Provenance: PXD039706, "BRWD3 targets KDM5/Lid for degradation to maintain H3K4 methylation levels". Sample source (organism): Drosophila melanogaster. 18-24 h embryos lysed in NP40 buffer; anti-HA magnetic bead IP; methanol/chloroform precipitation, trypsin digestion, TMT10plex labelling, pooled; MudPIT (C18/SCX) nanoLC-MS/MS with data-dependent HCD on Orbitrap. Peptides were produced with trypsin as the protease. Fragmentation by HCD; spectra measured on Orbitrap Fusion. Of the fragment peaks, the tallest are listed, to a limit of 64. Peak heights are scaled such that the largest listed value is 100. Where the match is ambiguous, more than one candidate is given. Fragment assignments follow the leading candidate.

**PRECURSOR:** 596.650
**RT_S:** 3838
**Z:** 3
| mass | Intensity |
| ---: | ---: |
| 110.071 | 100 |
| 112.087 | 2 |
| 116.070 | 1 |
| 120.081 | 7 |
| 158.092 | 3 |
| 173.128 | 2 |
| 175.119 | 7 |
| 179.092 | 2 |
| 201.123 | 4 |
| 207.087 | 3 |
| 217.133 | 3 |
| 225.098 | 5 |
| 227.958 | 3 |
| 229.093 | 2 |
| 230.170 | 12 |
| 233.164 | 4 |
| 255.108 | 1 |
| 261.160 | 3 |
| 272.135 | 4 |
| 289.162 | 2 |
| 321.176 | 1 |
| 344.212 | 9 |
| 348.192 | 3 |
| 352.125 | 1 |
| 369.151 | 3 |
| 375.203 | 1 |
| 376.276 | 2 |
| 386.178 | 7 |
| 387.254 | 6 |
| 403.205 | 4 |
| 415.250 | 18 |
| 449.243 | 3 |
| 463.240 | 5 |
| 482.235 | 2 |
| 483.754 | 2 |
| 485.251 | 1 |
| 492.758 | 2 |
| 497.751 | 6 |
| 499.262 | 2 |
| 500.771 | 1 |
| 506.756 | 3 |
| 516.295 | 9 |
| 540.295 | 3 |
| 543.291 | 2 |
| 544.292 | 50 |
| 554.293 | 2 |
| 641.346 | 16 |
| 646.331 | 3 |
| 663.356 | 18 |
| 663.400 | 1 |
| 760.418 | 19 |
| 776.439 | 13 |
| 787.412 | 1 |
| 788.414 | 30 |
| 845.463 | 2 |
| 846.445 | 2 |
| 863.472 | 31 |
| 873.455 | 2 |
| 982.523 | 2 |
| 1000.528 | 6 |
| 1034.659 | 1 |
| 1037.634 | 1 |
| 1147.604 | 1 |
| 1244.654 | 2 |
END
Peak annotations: y1 +R 175.119, y2 +N 289.162, y3 +N 403.205, y5 +FI 663.356, y6 +I 776.439, y7 +S 863.472, y8 +H 1000.528, y8++ 500.771, y9 +F 1147.604, y10 +P 1244.654, b1 +[+229.1629]-N 344.212, b2 +A 415.250, b3 +E 544.292, b4 +P 641.346, b5 +F 788.414, b6++ +H 463.240, b7++ +S 506.756, y1-NH3 158.092, y2-NH3 272.135, y3-NH3 386.178, y4-NH3 499.262, y5-NH3 646.331, y7-H2O 845.463, y7-NH3 846.445, y8-H2O 982.523, b7-H2O++ 497.751, b8-H2O++ 554.293, a2 387.254, a5 760.418, internal-SI-CO 173.128, internal-SI 201.123, internal-HS-H2O 207.087, internal-HS 225.098, internal-NN 229.093, internal-IF-CO 233.164, internal-IF 261.160, internal-SIF 348.192, internal-FIN 375.203, internal-FHSI 485.251, imm. H 110.071, imm. R-NH3 112.087, imm. F 120.081, intact tag 230.170
Proposed peptides:
1) [+229.1629]-NAEPFHSIFINNR (99%)
Explained intensity: 90%; Stretches of unproven order: F9-I10